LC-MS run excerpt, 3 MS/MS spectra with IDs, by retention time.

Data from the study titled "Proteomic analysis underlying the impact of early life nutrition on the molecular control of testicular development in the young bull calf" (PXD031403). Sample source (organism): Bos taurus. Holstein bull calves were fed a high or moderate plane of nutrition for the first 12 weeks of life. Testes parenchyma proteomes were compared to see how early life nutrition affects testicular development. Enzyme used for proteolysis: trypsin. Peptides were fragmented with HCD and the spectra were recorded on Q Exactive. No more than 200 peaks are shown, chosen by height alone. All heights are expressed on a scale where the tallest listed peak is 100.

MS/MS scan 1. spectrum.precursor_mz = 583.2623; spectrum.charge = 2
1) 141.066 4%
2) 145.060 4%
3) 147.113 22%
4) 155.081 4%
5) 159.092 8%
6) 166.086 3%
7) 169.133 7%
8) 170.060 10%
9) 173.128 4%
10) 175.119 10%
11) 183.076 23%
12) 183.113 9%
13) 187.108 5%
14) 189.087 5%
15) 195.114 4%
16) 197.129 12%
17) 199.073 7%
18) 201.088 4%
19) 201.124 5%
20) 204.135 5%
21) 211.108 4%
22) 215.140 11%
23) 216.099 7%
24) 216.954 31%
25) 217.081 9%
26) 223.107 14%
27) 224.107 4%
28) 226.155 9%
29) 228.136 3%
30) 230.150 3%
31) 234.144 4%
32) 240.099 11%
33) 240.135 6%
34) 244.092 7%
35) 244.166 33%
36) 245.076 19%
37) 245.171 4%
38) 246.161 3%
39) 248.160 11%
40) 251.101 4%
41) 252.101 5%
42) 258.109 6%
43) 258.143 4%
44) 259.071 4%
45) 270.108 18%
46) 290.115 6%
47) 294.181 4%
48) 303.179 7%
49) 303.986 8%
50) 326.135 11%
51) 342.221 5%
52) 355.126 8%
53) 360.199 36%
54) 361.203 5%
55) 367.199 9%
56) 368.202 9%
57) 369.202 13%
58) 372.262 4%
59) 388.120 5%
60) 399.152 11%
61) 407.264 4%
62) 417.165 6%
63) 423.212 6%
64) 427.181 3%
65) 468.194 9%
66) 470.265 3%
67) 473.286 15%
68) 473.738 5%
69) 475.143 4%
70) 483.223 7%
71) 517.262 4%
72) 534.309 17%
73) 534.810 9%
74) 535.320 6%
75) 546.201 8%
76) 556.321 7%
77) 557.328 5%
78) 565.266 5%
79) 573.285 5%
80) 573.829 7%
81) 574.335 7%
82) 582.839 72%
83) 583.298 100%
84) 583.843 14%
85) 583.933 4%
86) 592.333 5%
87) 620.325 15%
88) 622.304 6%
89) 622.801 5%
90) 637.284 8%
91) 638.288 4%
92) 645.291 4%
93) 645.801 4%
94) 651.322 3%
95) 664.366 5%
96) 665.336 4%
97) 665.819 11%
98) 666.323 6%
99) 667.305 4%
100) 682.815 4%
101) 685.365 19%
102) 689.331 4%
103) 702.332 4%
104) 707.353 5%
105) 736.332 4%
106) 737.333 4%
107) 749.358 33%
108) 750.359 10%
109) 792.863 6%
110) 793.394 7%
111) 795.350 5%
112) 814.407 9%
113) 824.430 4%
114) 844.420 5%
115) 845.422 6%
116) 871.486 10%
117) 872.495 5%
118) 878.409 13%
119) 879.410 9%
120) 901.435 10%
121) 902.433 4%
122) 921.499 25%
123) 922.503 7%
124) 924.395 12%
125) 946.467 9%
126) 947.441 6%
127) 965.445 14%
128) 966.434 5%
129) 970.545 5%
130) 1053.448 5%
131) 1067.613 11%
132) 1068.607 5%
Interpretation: [Acetyl]-SASEEM[Oxidation]LGGAR
Conf.: high
Next best: none close
Elemental formula: C45H76N14O20S; Intensity explained: 24%; Cleavages seen: 9 of 10; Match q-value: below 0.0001; Source protein: dCTP pyrophosphatase 1 (DCTPP1, Q32KY6); Order not shown by the fragments: S1-A2
Annotated peaks:
y(1) 175.119
b(2)-H2O 183.076
b(2) 201.088
int(LGG) 228.136
y(2) 246.161
b(3)-H2O 270.108
y(3) 303.179
y(4) 360.199
y(4) 13C 361.203
b(4)-H2O 399.152
b(4) 417.165
y(5) 473.286
y(9)^2 483.223
b(5) 546.201
y(6)-CH4SO 556.321
y(6)-CH4SO 13C 557.328
y(6) 620.325
y(7)-CH4SO 685.365
y(7) 749.358
y(7) 13C 750.359
y(8)-CH4SO 814.407
y(8) 878.409
y(8) 13C 879.410
y(9)-H2O 947.441
y(9) 965.445

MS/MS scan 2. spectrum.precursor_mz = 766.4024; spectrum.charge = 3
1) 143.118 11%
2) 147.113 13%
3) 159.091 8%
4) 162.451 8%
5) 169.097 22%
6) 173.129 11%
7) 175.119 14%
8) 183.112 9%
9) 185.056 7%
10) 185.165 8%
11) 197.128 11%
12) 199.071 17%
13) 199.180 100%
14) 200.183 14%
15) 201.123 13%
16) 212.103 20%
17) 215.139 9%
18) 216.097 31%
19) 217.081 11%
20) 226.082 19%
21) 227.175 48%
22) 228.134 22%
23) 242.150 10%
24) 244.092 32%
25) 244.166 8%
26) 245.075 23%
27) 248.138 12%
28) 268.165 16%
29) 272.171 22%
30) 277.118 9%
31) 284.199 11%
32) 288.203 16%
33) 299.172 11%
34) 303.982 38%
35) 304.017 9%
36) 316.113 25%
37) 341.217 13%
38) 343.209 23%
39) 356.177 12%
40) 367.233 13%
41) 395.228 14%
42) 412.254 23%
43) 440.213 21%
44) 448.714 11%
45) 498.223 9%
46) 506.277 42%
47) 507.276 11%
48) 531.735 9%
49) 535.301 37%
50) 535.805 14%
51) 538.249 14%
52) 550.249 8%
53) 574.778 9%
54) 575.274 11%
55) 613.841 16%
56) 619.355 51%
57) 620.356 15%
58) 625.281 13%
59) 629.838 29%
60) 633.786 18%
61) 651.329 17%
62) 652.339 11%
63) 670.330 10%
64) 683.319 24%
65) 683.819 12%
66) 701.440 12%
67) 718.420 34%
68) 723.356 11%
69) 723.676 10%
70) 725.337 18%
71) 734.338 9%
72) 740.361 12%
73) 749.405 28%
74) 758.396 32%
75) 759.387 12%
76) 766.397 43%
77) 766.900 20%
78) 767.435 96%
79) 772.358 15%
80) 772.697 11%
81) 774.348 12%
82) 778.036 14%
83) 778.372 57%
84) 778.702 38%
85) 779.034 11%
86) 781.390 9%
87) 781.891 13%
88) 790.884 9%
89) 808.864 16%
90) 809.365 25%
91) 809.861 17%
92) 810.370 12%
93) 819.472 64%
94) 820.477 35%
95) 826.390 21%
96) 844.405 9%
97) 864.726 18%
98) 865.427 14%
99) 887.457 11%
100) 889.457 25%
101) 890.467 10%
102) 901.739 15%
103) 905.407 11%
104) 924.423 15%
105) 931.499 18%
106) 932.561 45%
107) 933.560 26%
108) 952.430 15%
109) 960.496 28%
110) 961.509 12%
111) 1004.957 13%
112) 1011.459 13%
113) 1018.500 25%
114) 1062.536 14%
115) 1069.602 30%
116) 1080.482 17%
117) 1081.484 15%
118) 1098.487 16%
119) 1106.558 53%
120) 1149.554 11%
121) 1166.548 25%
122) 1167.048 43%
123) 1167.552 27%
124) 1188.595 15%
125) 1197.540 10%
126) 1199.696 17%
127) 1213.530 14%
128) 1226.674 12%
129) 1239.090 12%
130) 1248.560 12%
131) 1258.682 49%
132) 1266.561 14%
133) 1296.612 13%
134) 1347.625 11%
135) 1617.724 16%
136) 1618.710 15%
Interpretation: AQDGHGTSGLSSPAVLTVLYAPR
Conf.: high
Next best: none close
Elemental formula: C100H161N29O33; Intensity explained: 26%; Cleavages seen: 12 of 22; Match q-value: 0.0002; Source protein: Sialoadhesin (SIGLEC1, E1BGL8); Order not shown by the fragments: A1-L10, P13-A14
Annotated peaks:
y(1) 175.119
int(PAV) 268.165
y(2) 272.171
int(AVL) 284.199
y(3) 343.209
y(4) 506.277
y(4) 13C 507.276
y(5) 619.355
y(5) 13C 620.356
b(14)-NH3^2 625.281
b(14)^2 633.786
b(15)^2 683.319
b(15)^2 13C 683.819
y(6) 718.420
precursor^3 766.397
b(17)-H2O^2 781.390
b(17)-NH3^2 781.891
y(7) 819.472
y(7) 13C 820.477
b(19)-H2O^2 887.457
b(10) 924.423
y(8) 932.561
y(8) 13C 933.560
b(11) 1011.459
b(12)-H2O 1080.482
b(12)-H2O 13C 1081.484
b(12) 1098.487
y(11) 1199.696
b(14)-H2O 1248.560
b(14) 1266.561
b(15)-H2O 1347.625

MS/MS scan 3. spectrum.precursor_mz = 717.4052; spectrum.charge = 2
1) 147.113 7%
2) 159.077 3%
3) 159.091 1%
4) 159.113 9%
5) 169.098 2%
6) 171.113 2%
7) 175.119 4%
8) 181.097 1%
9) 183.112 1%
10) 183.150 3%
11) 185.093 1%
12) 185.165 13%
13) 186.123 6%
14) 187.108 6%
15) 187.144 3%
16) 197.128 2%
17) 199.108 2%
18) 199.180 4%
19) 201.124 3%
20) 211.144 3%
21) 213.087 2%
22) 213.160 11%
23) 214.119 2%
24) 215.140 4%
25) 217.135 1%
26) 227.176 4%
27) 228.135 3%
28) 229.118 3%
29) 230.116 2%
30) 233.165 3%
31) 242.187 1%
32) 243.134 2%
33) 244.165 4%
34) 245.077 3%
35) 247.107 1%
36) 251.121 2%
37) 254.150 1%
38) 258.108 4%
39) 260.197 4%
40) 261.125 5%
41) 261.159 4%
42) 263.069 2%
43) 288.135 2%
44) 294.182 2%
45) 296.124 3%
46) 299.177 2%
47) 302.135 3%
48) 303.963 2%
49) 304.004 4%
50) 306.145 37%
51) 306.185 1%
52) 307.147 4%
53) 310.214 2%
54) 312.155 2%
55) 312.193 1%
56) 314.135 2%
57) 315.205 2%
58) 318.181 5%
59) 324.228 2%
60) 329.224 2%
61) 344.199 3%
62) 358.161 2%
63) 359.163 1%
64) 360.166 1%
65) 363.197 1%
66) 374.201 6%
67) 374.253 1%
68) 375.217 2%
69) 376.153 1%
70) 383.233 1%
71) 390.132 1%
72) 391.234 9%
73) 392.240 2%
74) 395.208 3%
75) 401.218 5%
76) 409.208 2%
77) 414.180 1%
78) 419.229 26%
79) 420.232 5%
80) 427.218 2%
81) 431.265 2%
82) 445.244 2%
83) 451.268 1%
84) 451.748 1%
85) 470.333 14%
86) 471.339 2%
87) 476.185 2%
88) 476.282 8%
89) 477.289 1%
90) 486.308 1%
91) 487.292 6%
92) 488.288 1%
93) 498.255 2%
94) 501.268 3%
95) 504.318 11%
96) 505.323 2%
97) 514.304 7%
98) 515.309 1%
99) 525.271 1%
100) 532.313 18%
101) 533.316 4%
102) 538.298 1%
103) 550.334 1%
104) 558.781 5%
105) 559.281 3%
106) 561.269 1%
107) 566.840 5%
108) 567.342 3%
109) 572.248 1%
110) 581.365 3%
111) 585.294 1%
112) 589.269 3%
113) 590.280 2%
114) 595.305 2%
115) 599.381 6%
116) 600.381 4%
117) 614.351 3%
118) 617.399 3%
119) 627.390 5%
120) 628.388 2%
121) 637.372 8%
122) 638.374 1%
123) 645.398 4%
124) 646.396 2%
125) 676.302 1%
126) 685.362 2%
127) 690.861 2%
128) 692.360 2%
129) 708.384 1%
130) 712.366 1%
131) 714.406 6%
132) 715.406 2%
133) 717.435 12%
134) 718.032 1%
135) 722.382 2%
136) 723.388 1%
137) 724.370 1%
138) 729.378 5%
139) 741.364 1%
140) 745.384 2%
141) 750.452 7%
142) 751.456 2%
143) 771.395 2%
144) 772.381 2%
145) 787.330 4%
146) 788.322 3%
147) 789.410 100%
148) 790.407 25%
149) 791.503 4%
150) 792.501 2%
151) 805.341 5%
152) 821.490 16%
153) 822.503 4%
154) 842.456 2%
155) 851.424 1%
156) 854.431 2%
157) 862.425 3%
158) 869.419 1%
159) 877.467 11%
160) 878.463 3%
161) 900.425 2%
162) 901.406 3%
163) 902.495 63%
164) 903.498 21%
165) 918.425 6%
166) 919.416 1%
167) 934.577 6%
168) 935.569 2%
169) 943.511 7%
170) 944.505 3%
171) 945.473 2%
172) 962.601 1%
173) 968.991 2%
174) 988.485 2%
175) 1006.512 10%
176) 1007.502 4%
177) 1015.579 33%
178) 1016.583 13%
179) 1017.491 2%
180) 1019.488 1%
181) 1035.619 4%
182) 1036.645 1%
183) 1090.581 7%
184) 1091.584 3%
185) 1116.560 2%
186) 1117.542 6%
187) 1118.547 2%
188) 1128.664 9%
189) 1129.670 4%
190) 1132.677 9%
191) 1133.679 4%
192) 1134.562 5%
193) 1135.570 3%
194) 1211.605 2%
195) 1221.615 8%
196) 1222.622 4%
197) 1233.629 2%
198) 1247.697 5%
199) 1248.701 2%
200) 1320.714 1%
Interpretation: TGFLILPTDLTSR
Conf.: high
Next best: none close
Elemental formula: C65H108N16O20; Intensity explained: 52%; Cleavages seen: 9 of 12; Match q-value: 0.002; Source protein: Nesprin-3 (SYNE3, A0AAA9SDZ4); Order not shown by the fragments: T1-G2, T8-D9, T11-S12
Annotated peaks:
b(2) 159.077
int(PT-CO) 171.113
y(1) 175.119
int(PT-H2O) 181.097
int(LP-CO) 183.150
int(LT-CO) 187.144
int(LT-H2O) 197.128
int(PT) 199.108
int(LI-CO) 199.180
int(DL-CO) 201.124
int(LP) 211.144
int(LT) 215.140
int(LI) 227.176
int(DL) 229.118
int(FL-CO) 233.165
int(FL) 261.159
b(3)-H2O 288.135
int(LPT-H2O) 294.182
int(PTD-H2O) 296.124
b(3) 306.145
b(3) 13C 307.147
int(LPT) 312.193
int(PTD) 314.135
int(GFL) 318.181
int(ILP) 324.228
y(3) 363.197
a(4) 391.234
a(4) 13C 392.240
y(7)^2 395.208
b(4)-H2O 401.218
b(4) 419.229
b(4) 13C 420.232
int(LPTD) 427.218
int(GFLI) 431.265
y(8)^2 451.748
y(4) 476.282
y(4) 13C 477.289
a(5) 504.318
a(5) 13C 505.323
b(5)-H2O 514.304
b(5)-H2O 13C 515.309
b(5) 532.313
b(5) 13C 533.316
a(6) 617.399
b(6)-H2O 627.390
b(6)-H2O 13C 628.388
b(6) 645.398
b(6) 13C 646.396
y(6) 692.360
y(7)-H2O 771.395
y(7)-NH3 772.381
y(7) 789.410
y(7) 13C 790.407
y(8) 902.495
y(8) 13C 903.498
y(9) 1015.579
y(9) 13C 1016.583
y(10) 1128.664
y(10) 13C 1129.670
Likely also present: IVMFTIDIGEAPK [z=2] - y(1) 147.113, b(2) 213.160, y(2) 244.165, y(3) 315.205, b(3) 344.199, y(5) 501.268, y(6) 614.351, y(7) 729.378, y(8) 842.456, y(9) 943.511, y(10) 1090.581, y(11) 1221.615